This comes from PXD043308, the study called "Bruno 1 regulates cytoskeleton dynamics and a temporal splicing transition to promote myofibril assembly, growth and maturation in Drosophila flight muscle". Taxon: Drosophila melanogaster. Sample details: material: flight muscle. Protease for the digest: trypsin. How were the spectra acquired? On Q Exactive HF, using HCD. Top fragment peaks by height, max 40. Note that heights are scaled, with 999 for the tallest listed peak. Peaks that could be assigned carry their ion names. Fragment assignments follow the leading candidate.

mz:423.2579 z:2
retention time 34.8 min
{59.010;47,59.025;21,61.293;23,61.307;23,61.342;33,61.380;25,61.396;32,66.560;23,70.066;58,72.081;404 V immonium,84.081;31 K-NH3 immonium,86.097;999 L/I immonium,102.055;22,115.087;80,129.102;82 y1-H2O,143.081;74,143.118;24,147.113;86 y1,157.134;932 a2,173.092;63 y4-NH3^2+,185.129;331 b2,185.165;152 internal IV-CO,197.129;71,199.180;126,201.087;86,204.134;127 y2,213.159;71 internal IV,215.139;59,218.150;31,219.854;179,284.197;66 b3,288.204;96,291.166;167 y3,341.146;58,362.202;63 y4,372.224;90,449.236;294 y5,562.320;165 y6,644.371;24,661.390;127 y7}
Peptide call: AIVLSASGK (confidence 0.99)
Theoretical neutral mass: 844.5018 Da
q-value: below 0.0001
Protein match: Delta(3,5)-Delta(2,4)-dienoyl-CoA isomerase, mitochondrial (Dmel\CG9577, Q9W5W8)
Precursor neutral mass: 844.501 Da